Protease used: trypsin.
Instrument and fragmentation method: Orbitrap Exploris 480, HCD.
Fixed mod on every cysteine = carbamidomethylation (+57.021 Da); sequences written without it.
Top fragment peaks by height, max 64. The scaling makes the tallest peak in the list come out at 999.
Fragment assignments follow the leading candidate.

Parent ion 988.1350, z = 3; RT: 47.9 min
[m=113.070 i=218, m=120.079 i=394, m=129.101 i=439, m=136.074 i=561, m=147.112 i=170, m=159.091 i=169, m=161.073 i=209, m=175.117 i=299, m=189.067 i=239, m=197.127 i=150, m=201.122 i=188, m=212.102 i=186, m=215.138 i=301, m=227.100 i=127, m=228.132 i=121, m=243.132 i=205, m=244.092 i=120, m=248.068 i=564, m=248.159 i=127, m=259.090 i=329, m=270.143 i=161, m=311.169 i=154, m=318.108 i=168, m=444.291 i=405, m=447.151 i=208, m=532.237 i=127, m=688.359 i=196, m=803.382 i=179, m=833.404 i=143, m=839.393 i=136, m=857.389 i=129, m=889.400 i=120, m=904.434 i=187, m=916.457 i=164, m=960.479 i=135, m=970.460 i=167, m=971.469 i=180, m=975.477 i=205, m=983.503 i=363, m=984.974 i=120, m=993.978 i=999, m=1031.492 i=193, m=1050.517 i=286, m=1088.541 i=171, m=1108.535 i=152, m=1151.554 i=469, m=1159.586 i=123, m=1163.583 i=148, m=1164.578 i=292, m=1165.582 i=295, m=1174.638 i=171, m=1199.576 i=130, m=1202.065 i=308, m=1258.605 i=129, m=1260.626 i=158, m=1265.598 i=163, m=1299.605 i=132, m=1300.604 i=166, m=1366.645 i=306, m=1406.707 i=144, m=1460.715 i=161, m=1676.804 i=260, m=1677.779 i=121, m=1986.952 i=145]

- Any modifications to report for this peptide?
  Yes, it has deamidation on N23.

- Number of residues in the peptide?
  27 residues long.

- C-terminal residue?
  Arginine, symbol R.

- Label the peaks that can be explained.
  y1	175.117
y4	444.291
y6	688.359
y7	803.382
y8	916.457
y9	1031.492
y10	1159.586
y11	1260.626
y13	1460.715
y15	1676.804
y18	1986.952
y18^2	993.978
y19^2	1050.517
y21^2	1151.554
y22^2	1202.065
y23^2	1258.605
b2	189.067
b3	318.108
b4	447.151
y18-H2O^2	984.974
a2	161.073
int(PNV)	311.169

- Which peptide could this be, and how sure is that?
  GMEELTSDIPNVSEEATKDLDEN[Deamidated]GIVR
Est. probability: 0.98
Other candidates: none close

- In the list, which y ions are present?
  y1, y4, y6, y7, y8, y9, y10, y11, y13, y15, y18, y19, y21, y22 and y23.